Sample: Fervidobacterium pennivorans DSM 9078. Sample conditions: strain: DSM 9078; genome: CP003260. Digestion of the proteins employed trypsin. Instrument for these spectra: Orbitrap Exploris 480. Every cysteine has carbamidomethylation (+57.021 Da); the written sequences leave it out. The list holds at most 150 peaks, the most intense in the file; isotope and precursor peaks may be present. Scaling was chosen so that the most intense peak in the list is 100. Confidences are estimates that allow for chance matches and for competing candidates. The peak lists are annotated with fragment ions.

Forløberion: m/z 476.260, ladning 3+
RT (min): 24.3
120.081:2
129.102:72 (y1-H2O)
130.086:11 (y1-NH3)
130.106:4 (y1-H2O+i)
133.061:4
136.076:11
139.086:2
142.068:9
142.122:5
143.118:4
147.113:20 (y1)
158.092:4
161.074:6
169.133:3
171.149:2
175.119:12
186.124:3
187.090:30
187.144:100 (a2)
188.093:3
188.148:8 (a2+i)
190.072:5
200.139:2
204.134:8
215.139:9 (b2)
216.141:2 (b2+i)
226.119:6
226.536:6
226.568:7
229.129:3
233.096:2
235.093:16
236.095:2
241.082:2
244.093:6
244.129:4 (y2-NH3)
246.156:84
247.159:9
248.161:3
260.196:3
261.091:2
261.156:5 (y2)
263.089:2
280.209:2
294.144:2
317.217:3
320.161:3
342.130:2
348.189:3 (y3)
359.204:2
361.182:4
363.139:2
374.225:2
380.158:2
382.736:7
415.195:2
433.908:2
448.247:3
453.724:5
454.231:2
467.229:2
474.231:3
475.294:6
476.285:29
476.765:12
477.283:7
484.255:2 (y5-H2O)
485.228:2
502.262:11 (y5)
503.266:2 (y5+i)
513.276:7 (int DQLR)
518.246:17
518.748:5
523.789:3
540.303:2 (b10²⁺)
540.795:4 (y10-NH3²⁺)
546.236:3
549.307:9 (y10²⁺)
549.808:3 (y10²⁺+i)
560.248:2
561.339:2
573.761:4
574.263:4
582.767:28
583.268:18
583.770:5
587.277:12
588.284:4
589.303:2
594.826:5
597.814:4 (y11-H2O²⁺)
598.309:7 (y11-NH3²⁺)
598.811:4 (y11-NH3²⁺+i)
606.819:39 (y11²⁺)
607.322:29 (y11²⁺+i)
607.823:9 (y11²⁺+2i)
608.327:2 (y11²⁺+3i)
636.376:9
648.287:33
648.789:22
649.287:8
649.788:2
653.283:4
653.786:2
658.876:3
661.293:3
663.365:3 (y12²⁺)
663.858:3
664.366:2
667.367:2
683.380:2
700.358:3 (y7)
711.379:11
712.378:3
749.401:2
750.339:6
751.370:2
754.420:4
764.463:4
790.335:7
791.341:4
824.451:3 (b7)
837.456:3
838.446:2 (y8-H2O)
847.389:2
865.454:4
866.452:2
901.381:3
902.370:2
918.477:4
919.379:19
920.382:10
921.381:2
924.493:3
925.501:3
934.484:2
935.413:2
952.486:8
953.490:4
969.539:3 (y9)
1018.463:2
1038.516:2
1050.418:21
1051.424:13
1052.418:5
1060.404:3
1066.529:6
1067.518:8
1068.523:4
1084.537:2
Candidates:
1) TIDQLRPTPGSNK: 0.99
Intensity explained: 34%
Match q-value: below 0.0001
Protein match: Large ribosomal subunit protein uL15 (rplO, H9UD78)
Residues: 6-18
Protein's organism: Fervidobacterium pennivorans